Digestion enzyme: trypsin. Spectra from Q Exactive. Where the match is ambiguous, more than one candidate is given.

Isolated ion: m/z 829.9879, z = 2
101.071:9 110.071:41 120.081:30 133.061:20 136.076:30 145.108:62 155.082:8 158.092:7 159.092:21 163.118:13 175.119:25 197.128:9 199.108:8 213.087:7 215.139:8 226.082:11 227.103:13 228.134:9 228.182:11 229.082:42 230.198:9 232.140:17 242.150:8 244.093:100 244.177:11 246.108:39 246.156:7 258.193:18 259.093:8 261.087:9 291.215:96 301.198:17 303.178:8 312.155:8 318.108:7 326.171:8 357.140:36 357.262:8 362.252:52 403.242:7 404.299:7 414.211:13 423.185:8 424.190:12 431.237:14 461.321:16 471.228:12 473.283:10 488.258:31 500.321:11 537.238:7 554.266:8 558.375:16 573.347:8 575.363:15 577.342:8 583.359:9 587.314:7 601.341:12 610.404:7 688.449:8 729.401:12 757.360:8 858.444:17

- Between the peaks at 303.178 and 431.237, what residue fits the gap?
  The gap comes to 128.059. The residue that fits is glutamine (Q), residue mass 128.059.

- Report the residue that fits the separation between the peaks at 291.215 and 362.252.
  Gap 71.037: alanine (A), residue mass 71.037.

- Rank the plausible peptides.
  1. (itraq4)-SAQGIQELLNVAK(itraq4) 99%

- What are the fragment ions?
    101.07 imm. Q
  145.11 cleaved tag
  232.14 b1
  291.22 y1
  303.18 b2
  362.25 y2
  403.24 a3
  414.21 b3-NH3
  431.24 b3
  461.32 y3
  471.23 b4-NH3
  488.26 b4
  573.35 a5
  575.36 y4
  601.34 b5
  688.45 y5
  729.40 b6
  858.44 b7

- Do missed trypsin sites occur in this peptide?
  No.

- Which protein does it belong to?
  Ectonucleoside triphosphate diphosphohydrolase 6 (Entpd6, Q3U0P5), residues 124 to 136.

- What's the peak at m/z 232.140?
  That's b1 at m/z 232.140, in other words the first residue (S), charge 1+.

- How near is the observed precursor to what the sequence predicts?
  The calculated m/z equals 829.9876; accordingly, the error equals +0.4 ppm.